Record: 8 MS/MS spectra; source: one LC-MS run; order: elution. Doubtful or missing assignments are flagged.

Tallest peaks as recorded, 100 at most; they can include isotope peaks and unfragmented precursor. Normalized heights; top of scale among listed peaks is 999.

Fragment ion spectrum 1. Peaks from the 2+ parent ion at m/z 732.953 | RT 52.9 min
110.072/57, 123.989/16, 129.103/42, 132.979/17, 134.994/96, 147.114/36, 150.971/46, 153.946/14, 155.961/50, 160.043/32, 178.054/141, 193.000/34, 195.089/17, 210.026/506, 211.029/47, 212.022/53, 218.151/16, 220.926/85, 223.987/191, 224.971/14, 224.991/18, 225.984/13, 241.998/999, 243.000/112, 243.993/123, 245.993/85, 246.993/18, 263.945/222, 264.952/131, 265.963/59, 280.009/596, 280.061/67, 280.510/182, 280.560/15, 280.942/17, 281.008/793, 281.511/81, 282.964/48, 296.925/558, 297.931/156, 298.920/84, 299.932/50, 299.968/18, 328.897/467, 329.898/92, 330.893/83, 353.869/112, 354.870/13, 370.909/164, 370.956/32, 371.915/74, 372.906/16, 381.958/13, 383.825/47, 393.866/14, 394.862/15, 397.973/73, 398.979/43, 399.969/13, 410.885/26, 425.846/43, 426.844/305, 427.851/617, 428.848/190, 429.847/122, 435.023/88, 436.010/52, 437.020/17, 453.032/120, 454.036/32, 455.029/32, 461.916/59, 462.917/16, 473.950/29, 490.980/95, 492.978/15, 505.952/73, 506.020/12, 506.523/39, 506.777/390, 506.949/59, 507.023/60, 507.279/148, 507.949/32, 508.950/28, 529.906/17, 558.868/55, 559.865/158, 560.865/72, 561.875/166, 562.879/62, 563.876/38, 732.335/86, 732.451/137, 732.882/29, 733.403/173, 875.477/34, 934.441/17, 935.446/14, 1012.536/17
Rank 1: unidentified

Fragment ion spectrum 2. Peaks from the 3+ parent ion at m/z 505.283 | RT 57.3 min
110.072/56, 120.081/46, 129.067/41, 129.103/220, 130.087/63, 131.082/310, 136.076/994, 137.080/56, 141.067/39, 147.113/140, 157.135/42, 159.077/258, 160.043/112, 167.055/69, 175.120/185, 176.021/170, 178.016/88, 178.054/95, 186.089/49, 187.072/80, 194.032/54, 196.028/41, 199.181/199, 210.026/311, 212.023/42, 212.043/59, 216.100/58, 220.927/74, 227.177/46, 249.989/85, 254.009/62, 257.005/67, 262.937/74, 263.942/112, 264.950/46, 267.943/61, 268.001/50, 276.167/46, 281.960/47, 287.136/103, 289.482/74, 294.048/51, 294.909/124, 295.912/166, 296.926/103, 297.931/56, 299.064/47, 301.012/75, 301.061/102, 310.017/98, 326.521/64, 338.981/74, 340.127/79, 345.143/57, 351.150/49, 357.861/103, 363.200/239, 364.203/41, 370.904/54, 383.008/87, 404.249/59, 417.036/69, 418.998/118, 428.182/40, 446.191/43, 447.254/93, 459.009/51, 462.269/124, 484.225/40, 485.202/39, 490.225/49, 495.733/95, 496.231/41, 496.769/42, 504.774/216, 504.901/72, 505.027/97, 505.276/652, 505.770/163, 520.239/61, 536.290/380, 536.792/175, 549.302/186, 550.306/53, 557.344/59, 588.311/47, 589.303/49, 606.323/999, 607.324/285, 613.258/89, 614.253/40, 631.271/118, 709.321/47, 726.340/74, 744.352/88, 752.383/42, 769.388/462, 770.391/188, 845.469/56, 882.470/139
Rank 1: none found
A peptide near this m/z would explain some peaks: SAGETGQLYGSVSTR, 3+, precursor 504.91. Ions: 159.077 = b2 | 175.120 = y1 | 216.100 = b3 | 276.167 = y2 | 345.143 = b4 | 363.200 = y3 | 446.191 = b5 | 462.269 = y4 | 549.302 = y5 | 606.323 = y6 | 631.271 = b7 | 744.352 = b8 | 769.388 = y7 | 882.470 = y8

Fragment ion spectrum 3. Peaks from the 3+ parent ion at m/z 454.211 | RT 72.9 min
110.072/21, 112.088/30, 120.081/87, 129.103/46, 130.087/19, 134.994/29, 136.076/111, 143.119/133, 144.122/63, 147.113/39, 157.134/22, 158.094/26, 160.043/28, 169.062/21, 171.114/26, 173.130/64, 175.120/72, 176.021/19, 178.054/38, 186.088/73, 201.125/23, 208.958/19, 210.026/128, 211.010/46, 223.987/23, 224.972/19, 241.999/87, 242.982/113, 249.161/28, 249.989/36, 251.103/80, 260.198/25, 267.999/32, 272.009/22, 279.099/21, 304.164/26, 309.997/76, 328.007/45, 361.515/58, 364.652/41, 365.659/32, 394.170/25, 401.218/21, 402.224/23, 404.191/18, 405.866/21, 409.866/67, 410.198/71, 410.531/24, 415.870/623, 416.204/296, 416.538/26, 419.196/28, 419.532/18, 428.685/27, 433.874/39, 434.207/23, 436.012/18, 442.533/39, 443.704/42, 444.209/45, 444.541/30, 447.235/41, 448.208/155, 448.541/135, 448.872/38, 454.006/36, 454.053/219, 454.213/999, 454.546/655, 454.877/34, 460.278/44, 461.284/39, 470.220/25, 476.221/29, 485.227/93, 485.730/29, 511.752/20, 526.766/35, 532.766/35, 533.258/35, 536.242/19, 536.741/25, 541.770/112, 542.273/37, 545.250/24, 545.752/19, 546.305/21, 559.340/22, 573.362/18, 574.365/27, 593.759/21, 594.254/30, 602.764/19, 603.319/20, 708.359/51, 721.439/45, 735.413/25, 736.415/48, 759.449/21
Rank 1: RDDWMRPDGGR
Estimated confidence: 30%
Runners-up: none
Ions assigned: 112.088 = imm R-NH3 | 158.094 = y1-NH3 | 175.120 = y1 | 404.191 = y4 | 448.208 = prec-H2O³⁺ | 448.541 = prec-H2O³⁺ iso1 | 448.872 = prec-H2O³⁺ iso2 | 454.213 = prec³⁺ | 454.546 = prec³⁺ iso1 | 454.877 = prec³⁺ iso2 | 470.220 = b7-H2O²⁺ | 536.242 = y9-H2O²⁺ | 536.741 = b8²⁺ | 545.250 = y9²⁺ | 545.752 = y9²⁺ iso1 | 593.759 = b10²⁺ | 594.254 = y10-NH3²⁺ | 602.764 = y10²⁺

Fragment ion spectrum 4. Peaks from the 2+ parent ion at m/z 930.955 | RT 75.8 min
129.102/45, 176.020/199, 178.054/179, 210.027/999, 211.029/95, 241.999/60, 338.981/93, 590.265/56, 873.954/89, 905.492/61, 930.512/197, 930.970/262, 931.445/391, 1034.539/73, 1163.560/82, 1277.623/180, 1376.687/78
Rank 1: INEQVNEEWISDKTR
Estimated confidence: 90%
Runners-up: none
Ions assigned: 905.492 = y7 | 930.970 = prec²⁺ | 1034.539 = y8 | 1163.560 = y9 | 1277.623 = y10 | 1376.687 = y11

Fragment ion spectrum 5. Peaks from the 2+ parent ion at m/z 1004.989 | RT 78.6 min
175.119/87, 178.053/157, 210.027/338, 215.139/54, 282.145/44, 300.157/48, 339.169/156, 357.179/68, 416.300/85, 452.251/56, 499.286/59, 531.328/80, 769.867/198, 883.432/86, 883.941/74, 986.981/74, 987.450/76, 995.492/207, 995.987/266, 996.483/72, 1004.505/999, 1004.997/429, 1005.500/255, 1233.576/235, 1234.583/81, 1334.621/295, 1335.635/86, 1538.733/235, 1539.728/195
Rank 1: no reliable match

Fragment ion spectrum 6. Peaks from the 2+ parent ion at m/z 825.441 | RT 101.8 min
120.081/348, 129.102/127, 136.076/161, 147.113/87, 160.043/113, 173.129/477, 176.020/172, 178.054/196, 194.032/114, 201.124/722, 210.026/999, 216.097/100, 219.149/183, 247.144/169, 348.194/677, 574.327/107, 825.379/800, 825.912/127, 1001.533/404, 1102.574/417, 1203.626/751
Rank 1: TVFVTTGAEAVENAIK
Estimated confidence: 90%
Runners-up: none
Ions assigned: 120.081 = imm F | 129.102 = y1-H2O | 147.113 = y1 | 173.129 = a2 | 201.124 = b2 | 219.149 = VF-CO internal | 247.144 = VF internal | 348.194 = b3 | 574.327 = y5 | 1001.533 = y10 | 1102.574 = y11 | 1203.626 = y12

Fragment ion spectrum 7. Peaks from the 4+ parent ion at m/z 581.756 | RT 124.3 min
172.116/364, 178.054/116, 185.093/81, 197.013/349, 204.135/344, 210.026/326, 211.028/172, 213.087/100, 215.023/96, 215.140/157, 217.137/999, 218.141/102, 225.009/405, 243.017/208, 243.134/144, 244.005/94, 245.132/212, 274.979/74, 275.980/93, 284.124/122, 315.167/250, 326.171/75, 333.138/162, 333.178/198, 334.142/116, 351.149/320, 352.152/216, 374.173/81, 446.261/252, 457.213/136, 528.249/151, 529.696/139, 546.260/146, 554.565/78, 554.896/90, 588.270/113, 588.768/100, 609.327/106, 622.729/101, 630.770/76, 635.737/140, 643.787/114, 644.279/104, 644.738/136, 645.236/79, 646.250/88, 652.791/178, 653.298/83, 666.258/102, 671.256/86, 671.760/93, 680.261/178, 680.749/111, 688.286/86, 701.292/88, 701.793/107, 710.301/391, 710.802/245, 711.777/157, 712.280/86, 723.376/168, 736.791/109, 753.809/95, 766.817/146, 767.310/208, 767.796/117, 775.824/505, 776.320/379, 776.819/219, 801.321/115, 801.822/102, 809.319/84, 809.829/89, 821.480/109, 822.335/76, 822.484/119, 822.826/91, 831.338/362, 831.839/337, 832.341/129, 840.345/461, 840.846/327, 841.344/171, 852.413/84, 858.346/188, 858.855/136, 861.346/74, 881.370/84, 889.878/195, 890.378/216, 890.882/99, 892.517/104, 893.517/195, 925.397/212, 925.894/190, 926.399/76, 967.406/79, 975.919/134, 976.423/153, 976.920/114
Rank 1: not identified

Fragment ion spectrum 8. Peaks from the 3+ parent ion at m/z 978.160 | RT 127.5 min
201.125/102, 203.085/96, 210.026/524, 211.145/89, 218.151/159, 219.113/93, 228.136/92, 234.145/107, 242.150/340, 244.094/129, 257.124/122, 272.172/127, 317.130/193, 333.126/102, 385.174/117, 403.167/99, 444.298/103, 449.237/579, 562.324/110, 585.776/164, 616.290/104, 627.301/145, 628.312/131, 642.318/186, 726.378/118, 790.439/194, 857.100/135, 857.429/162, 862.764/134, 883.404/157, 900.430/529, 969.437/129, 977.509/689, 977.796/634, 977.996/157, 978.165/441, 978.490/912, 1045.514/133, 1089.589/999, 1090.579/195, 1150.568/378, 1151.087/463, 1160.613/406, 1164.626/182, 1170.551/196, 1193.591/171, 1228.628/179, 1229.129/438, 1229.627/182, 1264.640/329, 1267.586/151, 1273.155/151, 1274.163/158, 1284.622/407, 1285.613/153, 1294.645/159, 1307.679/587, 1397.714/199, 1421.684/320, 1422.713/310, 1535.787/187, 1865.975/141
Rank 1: MAEAVNGNLPTGEIEVFAGEIEVLSQSK
Estimated confidence: 90%
Runners-up: none
Ions assigned: 203.085 = b2 | 234.145 = y2 | 385.174 = PTGE internal | 403.167 = b4 | 449.237 = y4 | 562.324 = y5 | 627.301 = PTGEIE internal | 790.439 = y7 | 883.404 = b9-NH3 | 900.430 = b9 | 978.165 = prec³⁺ | 1089.589 = y10 | 1150.568 = y22-NH3²⁺ | 1160.613 = y11 | 1267.586 = b13-NH3 | 1307.679 = y12 | 1535.787 = y14

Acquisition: Enzyme used for proteolysis: trypsin. Analysis was carried out on Q Exactive.